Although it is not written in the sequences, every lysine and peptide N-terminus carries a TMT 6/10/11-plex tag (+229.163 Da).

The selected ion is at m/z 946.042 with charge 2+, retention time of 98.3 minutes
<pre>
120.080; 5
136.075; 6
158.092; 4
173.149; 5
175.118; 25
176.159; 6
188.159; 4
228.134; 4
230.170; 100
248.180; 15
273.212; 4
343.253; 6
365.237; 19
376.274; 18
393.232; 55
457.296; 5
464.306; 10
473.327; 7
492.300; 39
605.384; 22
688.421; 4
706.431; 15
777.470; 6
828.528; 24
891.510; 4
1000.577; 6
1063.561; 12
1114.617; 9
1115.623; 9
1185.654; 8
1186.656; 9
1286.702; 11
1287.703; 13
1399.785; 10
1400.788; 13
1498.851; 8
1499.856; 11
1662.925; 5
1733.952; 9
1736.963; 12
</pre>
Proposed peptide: YVLTANGDLTIVQVR
Estimated confidence: high, 99%
Modifications: only the fixed ones; Molecular formula: C82[13C]4H144N21[15N]O25; Monoisotopic mass: 1890.0778 Da; Cleavages seen: 8 of 14; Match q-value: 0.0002; Observed mass: 1890.069 Da; Order not fixed by the main ion series: G7-D8, L9-V14
Fragment assignments:
| m/z | ion |
|---|---|
| 230.170 | whole tag |
| 393.232 | b1 |
| 492.300 | b2 |
| 175.118 | y1 |
| 828.528 | y7 |
| 605.384 | b3 |
| 365.237 | a1 |
| 706.431 | b4 |
| 1400.788 | y13 13C |
| 1287.703 | y12 13C |
| 1063.561 | b8 |
| 1499.856 | y14 13C |
| 1286.702 | y12 |
| 464.306 | a2 |
| 1399.785 | y13 |
| 1186.656 | y11 13C |
| 1115.623 | y10 13C |
| 1114.617 | y10 |
| 1185.654 | y11 |
| 1498.851 | y14 |
| 777.470 | b5 |
| 136.075 | imm Y |
| 1000.577 | y9 |
| 228.134 | int. VQ |
| 158.092 | y1-NH3 |
| 891.510 | b6 |
| 688.421 | b4-H2O |

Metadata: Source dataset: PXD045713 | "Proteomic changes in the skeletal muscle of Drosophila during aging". Taxon: Drosophila melanogaster. Sample conditions: run type: fraction series; strain: w1118; material: thorax (skeletal muscle), male; mixed conditions: age 1 week and 8 weeks; fraction: 2. The proteins had been digested by trypsin. Fragmentation by HCD; spectra measured on Orbitrap Fusion.